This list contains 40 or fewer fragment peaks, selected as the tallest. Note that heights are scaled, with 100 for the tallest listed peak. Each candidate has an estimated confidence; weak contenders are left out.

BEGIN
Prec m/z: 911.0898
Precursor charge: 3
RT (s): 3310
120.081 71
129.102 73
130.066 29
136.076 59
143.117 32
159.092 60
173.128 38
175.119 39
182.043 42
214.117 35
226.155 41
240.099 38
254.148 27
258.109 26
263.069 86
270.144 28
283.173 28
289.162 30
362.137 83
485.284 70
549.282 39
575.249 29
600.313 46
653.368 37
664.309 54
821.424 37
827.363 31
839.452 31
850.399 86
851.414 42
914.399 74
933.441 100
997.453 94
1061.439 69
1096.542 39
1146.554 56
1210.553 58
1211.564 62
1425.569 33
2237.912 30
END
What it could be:
  EQGPKIWSSVDMVNVM(ox)SYDLM(ox)NR	90%
Modified residues: oxidation on M16 and oxidation on M21 | Precursor mass error: +0.9 ppm | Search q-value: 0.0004 | Precursor neutral mass: 2730.248 Da | Stretches of unproven order: E1-Q2, G3-I6, S8-V15, L20-M21
Assignments:
914.399	y7
485.284	y4-CH4SO
1061.439	y8
1211.564	y10-CH4SO M+1
159.092	immonium W
136.076	immonium Y
1210.553	y10-CH4SO
664.309	y5
600.313	y5-CH4SO
175.119	y1
549.282	y4
240.099	b2-H2O
653.368	b6
821.424	b7-H2O
827.363	y6
839.452	b7
289.162	y2
258.109	b2

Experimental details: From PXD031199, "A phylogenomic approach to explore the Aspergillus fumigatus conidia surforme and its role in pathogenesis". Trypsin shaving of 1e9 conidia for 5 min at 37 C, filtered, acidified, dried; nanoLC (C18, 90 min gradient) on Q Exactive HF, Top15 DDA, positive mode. Experimental condition: material: conidial surface peptides (trypsin shaving); medium: potato dextrose agar. Peptides were produced with trypsin as the protease. Spectrometer: Q Exactive HF.